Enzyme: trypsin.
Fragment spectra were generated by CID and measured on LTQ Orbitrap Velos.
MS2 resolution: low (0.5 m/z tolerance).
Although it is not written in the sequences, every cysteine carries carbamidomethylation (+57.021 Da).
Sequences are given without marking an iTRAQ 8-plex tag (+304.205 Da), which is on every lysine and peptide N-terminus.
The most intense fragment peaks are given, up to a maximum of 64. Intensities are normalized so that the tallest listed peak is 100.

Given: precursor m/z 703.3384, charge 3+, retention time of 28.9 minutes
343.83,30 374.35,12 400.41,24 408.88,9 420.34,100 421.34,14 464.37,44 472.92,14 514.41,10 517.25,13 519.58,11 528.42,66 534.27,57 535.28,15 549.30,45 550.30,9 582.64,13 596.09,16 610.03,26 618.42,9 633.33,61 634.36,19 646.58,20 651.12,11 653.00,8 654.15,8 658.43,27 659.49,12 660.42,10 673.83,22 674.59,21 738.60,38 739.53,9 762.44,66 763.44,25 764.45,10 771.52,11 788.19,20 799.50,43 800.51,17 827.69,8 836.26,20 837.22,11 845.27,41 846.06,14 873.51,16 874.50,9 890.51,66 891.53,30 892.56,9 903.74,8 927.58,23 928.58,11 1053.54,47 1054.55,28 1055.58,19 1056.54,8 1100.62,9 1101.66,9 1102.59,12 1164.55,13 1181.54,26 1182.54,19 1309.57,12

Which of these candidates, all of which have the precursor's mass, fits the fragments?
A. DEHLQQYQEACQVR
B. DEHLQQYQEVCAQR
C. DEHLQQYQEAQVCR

Answer: B

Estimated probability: 99%
Fragment ions: 374.35 = y3 +AQR; 534.27 = y4 +C; 633.33 = y5 +V; 762.44 = y6 +E; 890.51 = y7 +Q; 1053.54 = y8 +Y; 1181.54 = y9 +Q; 1309.57 = y10 +Q; 845.27 = y13^2 +EHL; 420.34 = b1 +D; 549.30 = b2 +E; 343.83 = b3^2 +H; 799.50 = b4 +L; 400.41 = b4^2; 927.58 = b5 +Q; 464.37 = b5^2; 528.42 = b6^2 +Q; 610.03 = b7^2 +Y; 673.83 = b8^2 +Q; 738.60 = b9^2 +E; 788.19 = b10^2 +V; 903.74 = b12^2 +CA; 517.25 = y4-NH3; 1164.55 = y9-NH3; 658.43 = a3; 771.52 = a4 or y12-H2O^2; 421.34 = b1 13C; 535.28 = y4 13C; 550.30 = b2 13C; 634.36 = y5 13C; 763.44 = y6 13C; 800.51 = b4 13C; 891.53 = y7 13C; 928.58 = b5 13C; 1054.55 = y8 13C; 1182.54 = y9 13C